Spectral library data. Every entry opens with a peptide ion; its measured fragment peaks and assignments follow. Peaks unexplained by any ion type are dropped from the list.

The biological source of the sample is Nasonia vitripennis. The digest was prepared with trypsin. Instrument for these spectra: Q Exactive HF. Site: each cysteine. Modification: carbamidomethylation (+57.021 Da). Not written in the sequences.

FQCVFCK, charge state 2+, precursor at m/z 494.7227
m/z=120.081, I=1.00 <immonium F>
m/z=129.102, I=0.38 <y1-H2O+>
m/z=72.081, I=0.24 <immonium V>
m/z=84.081, I=0.24 <immonium K-NH3>
m/z=713.310, I=0.21 <y5+>
m/z=307.143, I=0.16 <y2+>
m/z=147.113, I=0.16 <y1+>
m/z=454.211, I=0.15 <y3+>
m/z=276.134, I=0.13 <b2+>
m/z=130.086, I=0.09 <y1-NH3+>
m/z=84.045, I=0.09 <immonium Q-NH3>
m/z=259.108, I=0.08 <b2-NH3+>
m/z=553.279, I=0.07 <y4+>
m/z=101.071, I=0.07 <immonium Q>
m/z=133.043, I=0.05 <immonium C(cam)>
m/z=407.173, I=0.04 <internal CVF>
m/z=841.369, I=0.04 <y6+>
m/z=101.108, I=0.02 <immonium K>
Match probability: 99%

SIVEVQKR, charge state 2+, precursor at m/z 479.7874
m/z=173.128, I=1.00 <a2+>
m/z=201.123, I=0.45 <b2+>
m/z=758.451, I=0.28 <y6+>
m/z=379.729, I=0.25 <y6++>
m/z=659.383, I=0.22 <y5+>
m/z=530.341, I=0.15 <y4+>
m/z=86.097, I=0.09 <immonium L/I>
m/z=72.081, I=0.08 <immonium V>
m/z=175.119, I=0.07 <y1+>
m/z=229.118, I=0.05 <internal VE>
m/z=431.271, I=0.05 <y3+>
m/z=300.191, I=0.04 <b3+>
m/z=330.195, I=0.03 <y5++>
m/z=436.274, I=0.03 <y7++>
m/z=84.081, I=0.02 <immonium K-NH3>
m/z=303.214, I=0.02 <y2+>
m/z=321.189, I=0.01 <y5-H2O++>
m/z=429.234, I=0.01 <b4+>
Match probability: 99%